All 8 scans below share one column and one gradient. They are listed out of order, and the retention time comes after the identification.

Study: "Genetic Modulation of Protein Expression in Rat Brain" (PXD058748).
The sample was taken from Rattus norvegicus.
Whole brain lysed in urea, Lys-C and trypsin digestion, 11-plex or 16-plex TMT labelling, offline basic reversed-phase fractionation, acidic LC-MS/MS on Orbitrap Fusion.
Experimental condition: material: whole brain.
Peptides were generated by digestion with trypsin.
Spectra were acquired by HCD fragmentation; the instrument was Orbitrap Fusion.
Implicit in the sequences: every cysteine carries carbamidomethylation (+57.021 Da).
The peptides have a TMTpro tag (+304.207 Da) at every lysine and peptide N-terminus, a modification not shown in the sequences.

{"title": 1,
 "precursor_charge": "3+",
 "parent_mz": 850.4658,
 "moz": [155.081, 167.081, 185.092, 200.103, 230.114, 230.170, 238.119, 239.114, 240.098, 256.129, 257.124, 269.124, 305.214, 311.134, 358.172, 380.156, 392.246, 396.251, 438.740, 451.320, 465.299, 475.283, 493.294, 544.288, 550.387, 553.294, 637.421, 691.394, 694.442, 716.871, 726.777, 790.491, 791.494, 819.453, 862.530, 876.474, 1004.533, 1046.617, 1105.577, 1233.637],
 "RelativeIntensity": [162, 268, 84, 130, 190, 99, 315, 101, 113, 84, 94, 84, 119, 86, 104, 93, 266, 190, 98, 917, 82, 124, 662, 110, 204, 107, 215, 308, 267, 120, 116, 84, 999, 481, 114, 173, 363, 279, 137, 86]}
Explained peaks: internal PG (155.081) | internal PS-H2O (167.081) | internal PS (185.092) | internal QA (200.103) | internal TQ (230.114) | internal APS-H2O (238.119) | internal APS (256.129) | internal QQ (257.124) | whole tag (305.214) | internal QTQ (358.172) | b1 (392.246) | y5²⁺ (396.251) | y1 (451.320) | a2 (465.299) | y7²⁺ (475.283) | b2 (493.294) | y2 (550.387) | y3 (637.421) | b4 (691.394) | y4 (694.442) | y5 (791.494) | b5 (819.453) | y6 (862.530) | b6 (876.474) | b7 (1004.533) | y8 (1046.617) | b8 (1105.577) | b9 (1233.637)
Putative peptide: STPTQGQTQQAAPSAPGSVK
Match confidence: 0.99
Eluted at 25.9 min

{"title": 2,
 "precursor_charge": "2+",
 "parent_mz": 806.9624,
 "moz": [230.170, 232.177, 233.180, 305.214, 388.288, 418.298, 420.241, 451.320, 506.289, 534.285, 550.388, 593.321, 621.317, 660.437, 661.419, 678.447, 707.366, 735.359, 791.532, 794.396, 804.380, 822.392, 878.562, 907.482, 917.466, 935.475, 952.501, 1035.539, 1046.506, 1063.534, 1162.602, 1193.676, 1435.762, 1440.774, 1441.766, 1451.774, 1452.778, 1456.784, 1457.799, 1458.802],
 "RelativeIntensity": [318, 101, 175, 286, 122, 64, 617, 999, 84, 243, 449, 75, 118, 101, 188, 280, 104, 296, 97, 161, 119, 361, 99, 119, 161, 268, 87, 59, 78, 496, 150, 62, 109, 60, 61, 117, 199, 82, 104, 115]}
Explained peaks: whole tag (305.214) | b1 (420.241) | y1 (451.320) | a2 (506.289) | b2 (534.285) | y2 (550.388) | a3 (593.321) | b3 (621.317) | y3-H2O (660.437) | y3-NH3 (661.419) | y3 (678.447) | a4 (707.366) | b4 (735.359) | y4 (791.532) | a5 (794.396) | b5-H2O (804.380) | b5 (822.392) | y5 (878.562) | a6 (907.482) | b6-H2O (917.466) | b6 (935.475) | a7 (1035.539) | b7-NH3 (1046.506) | b7 (1063.534) | b8 (1162.602) | y8 (1193.676)
Putative peptide: DNSNSLQVK
Match confidence: 0.99
Eluted at 26.3 min

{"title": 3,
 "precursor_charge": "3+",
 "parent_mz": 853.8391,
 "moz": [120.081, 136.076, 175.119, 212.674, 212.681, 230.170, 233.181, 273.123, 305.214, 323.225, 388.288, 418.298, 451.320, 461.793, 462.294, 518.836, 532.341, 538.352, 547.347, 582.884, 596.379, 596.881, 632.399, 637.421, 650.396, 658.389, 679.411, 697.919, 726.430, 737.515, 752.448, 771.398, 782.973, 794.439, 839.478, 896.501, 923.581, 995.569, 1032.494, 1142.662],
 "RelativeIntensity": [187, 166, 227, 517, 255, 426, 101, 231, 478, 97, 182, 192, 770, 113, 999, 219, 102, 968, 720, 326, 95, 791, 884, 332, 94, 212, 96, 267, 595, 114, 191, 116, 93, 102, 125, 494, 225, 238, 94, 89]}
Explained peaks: whole tag (305.214) | y1 (451.320) | b3²⁺ (462.294) | b4²⁺ (518.836) | y2 (538.352) | b5²⁺ (547.347) | b6²⁺ (596.881) | b7²⁺ (632.399) | y3 (637.421) | b8²⁺ (697.919) | b9²⁺ (726.430) | b1 (737.515) | y4 (752.448) | b10²⁺ (782.973) | y5 (839.478) | y6 (896.501) | b3 (923.581) | y7 (995.569)
Putative peptide: KADIGVAMGIVGSDVSK
Match confidence: 0.99
Eluted at 70.4 min

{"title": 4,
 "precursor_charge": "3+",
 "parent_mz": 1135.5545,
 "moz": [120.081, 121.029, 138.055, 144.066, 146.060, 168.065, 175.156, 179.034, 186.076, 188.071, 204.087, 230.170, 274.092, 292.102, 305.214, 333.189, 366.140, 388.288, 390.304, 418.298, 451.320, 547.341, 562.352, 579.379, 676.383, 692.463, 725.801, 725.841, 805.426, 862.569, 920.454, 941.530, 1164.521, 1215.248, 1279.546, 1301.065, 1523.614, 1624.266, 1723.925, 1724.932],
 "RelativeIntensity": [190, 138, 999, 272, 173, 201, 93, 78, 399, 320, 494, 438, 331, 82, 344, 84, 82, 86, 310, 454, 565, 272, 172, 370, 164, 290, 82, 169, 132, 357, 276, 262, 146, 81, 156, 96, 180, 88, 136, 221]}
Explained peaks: imm. F (120.081) | whole tag (305.214) | a1 (390.304) | b1 (418.298) | y1 (451.320) | b2 (547.341) | y2-NH3 (562.352) | y2 (579.379) | b3 (676.383) | y3 (692.463) | b4 (805.426) | y5 (862.569) | b5 (920.454) | y14²⁺ (941.530) | b7 (1164.521) | b8 (1279.546) | b10 (1523.614)
Putative peptide: LEEEDEDDEDGERGCTFLVGLIQK
Match confidence: 0.99
Eluted at 79.8 min

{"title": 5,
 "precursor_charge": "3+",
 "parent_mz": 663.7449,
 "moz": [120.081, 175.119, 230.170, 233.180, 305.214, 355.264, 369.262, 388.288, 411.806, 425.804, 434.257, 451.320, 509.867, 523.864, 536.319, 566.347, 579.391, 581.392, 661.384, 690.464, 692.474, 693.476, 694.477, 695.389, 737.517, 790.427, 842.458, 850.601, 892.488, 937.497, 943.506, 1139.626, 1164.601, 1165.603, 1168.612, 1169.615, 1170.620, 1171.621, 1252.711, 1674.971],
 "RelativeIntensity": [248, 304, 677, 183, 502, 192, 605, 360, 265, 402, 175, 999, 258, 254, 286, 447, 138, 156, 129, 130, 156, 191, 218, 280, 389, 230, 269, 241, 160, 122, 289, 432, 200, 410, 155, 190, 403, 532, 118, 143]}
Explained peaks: imm. F (120.081) | whole tag (305.214) | b1²⁺ (369.262) | b2²⁺ (425.804) | y1 (451.320) | b4²⁺ (523.864) | y2 (566.347) | y3 (695.389) | b1 (737.517) | y4 (842.458) | b2 (850.601) | y5 (943.506) | y7 (1139.626) | y8 (1252.711)
Putative peptide: KLPVTFEDK
Match confidence: 0.99
Eluted at 53.8 min

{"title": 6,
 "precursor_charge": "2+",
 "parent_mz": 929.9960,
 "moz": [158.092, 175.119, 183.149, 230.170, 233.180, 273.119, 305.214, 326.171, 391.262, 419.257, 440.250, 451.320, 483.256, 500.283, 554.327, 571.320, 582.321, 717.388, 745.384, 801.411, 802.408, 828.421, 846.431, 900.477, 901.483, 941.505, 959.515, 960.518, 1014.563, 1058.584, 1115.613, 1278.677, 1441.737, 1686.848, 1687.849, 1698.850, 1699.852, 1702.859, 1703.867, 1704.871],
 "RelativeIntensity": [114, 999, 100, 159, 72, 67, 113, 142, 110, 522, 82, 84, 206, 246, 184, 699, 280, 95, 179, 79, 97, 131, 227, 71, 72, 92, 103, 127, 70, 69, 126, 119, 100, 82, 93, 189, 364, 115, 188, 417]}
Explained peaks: y1-NH3 (158.092) | y1 (175.119) | y2-NH3 (273.119) | whole tag (305.214) | internal PLD (326.171) | a1 (391.262) | b1 (419.257) | y4-NH3 (483.256) | y4 (500.283) | a2 (554.327) | y5 (571.320) | b2 (582.321) | a3 (717.388) | b3 (745.384) | y7 (801.411) | b4-H2O (828.421) | b4 (846.431) | y8 (900.477) | y8 M+1 (901.483) | b5-H2O (941.505) | b5 (959.515) | b6 (1058.584)
Putative peptide: NYYTIVTEAPLDR
Match confidence: 0.99
Eluted at 62.2 min

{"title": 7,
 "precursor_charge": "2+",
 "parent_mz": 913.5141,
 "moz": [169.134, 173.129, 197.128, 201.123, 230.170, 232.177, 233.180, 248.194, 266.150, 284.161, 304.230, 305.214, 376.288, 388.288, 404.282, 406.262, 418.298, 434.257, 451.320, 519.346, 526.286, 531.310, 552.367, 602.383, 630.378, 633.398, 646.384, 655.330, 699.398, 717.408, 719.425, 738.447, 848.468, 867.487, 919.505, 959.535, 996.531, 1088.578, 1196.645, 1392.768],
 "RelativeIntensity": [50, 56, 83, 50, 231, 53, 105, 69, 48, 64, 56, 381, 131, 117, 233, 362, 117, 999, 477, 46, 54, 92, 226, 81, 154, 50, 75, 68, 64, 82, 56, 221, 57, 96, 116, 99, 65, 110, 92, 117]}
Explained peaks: internal PV-CO (169.134) | internal SL-CO (173.129) | internal PV (197.128) | internal SL (201.123) | internal PVS-H2O (266.150) | internal PVS (284.161) | whole tag (305.214) | a1 (406.262) | b1 (434.257) | y1 (451.320) | internal PVSLE (526.286) | b2 (531.310) | y2 (552.367) | a3 (602.383) | b3 (630.378) | internal PVSLEE (655.330) | b4-H2O (699.398) | b4 (717.408) | y3 (738.447) | y4 (867.487) | b6 (959.535) | y5 (996.531) | b7 (1088.578) | y7 (1196.645) | y9 (1392.768)
Putative peptide: EPVSLEEWTK
Match confidence: 0.99
Eluted at 61.8 min

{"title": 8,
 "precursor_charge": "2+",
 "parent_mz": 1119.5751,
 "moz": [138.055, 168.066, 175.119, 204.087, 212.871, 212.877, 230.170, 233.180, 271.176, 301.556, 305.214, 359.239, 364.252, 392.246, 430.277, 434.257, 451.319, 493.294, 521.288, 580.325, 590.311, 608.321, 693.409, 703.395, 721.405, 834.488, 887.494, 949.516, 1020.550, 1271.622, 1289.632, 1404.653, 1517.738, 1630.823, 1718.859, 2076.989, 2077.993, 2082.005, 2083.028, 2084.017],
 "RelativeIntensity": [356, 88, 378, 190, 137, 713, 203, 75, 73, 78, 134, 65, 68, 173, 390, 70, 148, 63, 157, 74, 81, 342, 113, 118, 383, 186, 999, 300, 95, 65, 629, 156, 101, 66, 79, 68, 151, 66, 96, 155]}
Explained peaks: y1 (175.119) | y2-NH3 (271.176) | whole tag (305.214) | y3 (359.239) | a1 (364.252) | b1 (392.246) | y4 (430.277) | a2 (493.294) | b2 (521.288) | a3 (580.325) | b3-H2O (590.311) | b3 (608.321) | a4 (693.409) | b4-H2O (703.395) | b4 (721.405) | b5 (834.488) | y8 (887.494) | b6 (949.516) | b7 (1020.550) | y12-H2O (1271.622) | y12 (1289.632) | y13 (1404.653) | y14 (1517.738) | y15 (1630.823)
Putative peptide: SESLIDASEDSQLEAAIR
Match confidence: 0.99
Eluted at 64.8 min